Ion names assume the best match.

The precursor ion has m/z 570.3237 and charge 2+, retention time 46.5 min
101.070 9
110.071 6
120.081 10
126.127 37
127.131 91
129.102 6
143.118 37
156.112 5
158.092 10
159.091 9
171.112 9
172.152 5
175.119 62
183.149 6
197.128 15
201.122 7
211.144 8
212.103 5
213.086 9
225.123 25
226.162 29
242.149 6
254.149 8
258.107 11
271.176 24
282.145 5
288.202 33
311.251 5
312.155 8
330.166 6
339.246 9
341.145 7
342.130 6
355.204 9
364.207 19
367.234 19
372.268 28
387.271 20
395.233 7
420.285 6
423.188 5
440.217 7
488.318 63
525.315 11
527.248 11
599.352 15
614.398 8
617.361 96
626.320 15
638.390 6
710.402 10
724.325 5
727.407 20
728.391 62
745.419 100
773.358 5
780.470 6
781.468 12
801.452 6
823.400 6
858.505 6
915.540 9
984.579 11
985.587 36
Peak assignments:
101.070 → imm(Q)
143.118 → internal LG-28
158.092 → y1-17
171.112 → internal LG
175.119 → y1
197.128 → a2
201.122 → internal TV
225.123 → b2
242.149 → internal LQ
254.149 → a3
258.107 → internal QE
271.176 → y2-17
282.145 → b3
288.202 → y2
312.155 → internal ETV-18
330.166 → internal ETV
364.207 → y6-18^2
387.271 → y3
488.318 → y4
599.352 → y5-18
617.361 → y5
727.407 → y6-18
728.391 → y6-17
745.419 → y6
858.505 → y7
Call: [Gln->pyro-Glu]-QLGLQETVLR
Est. probability: 0.99
Formula: C50H86N14O16 | Precursor error: -1.6 ppm | Share of listed intensity explained: 58% | Backbone bonds with an ion: 8 of 9 | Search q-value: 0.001 | Protein match: Small ribosomal subunit protein bS6 (rpsF, A0AA45L346) | Taxon: Actinosynnema pretiosum

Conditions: Sample species: Actinosynnema pretiosum. Experimental condition: strain: ATCC 31280; material: mycelium cell lysate; genotype: wild type; extract: photoaffinity probe pull-down, streptavidin enrichment; tmt mix: dead-YNE control probe (126) and QG-YNE AP-3 probe (127). The proteins were cleaved with trypsin. Run on Orbitrap Fusion Lumos, fragmented with HCD.